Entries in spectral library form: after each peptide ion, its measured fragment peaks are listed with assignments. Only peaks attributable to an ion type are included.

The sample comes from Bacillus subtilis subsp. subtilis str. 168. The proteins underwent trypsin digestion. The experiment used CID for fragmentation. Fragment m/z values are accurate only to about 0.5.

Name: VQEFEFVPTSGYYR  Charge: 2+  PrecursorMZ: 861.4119
487.28 23 b4-NH3
558.36 46 y4
633.35 48 b5
634.36 23 b5 13C
645.28 22 y5
646.45 11 y5 13C
780.52 73 b6
781.46 20 b6 13C
843.48 999 y7
844.48 334 y7 13C
879.48 203 b7
880.50 95 b7 13C
942.56 143 y8
943.54 61 y8 13C
1089.65 119 y9
1090.61 40 y9 13C
1164.63 17 b10
1218.70 77 y10
1219.80 37 y10 13C
1365.74 35 y11
1384.76 17 b12
1494.81 55 y12
1495.77 51 y12 13C
Confidence in the match: 99%

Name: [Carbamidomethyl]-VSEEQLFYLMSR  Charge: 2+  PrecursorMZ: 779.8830
262.15 93 y2
393.31 275 y3
502.29 104 b4
506.32 456 y4
630.41 270 b5
658.62 83 y10²⁺
669.42 925 y5
725.50 53 b6-H2O
743.41 923 b6
770.75 390 p-H2O²⁺
816.55 999 y6
862.57 43 a7
890.47 589 b7
929.56 356 y7
1053.55 729 b8
1057.70 399 y8
1166.69 377 b9
1169.71 152 y9-NH3
1186.82 338 y9
1297.60 279 b10
1315.82 440 y10
1402.85 134 y11
Confidence in the match: 90%

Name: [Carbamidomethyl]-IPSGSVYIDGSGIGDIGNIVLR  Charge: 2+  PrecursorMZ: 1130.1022
387.37 77 y3
580.36 261 b6-H2O
581.29 76 b6-H2O 13C
598.33 260 b6
599.47 53 b6 13C
671.57 399 y6
672.58 85 y6 13C
761.49 502 b7
762.42 125 b7 13C
784.68 549 y7
785.62 157 y7 13C
846.52 45 a8
874.48 345 b8
875.56 79 b8 13C
899.75 137 y8
900.72 60 y8 13C
956.72 617 y9
957.65 198 y9 13C
989.59 424 b9
990.62 114 b9 13C
1045.42 999 y21²⁺
1069.74 136 y10
1070.72 72 y10 13C
1115.73 75 b11-H2O
1172.67 138 b12-H2O
1190.76 135 b12
1213.85 100 y12
1270.86 664 y13
1271.83 298 y13 13C
1285.90 47 b13-H2O
1303.89 320 b13
1304.74 109 b13 13C
1368.83 54 y14-NH3
1385.93 831 y14
1386.88 371 y14 13C
1475.82 234 b15
1476.88 83 b15 13C
1499.09 326 y15
1500.07 185 y15 13C
1644.04 54 y16-H2O
1662.01 570 y16
1663.05 323 y16 13C
1761.07 121 y17
1873.03 153 b19
1874.16 76 b19 13C
1888.09 44 y19-NH3
1972.20 119 b20
1973.31 49 b20 13C
1992.31 100 y20
1993.32 116 y20 13C
Confidence in the match: 90%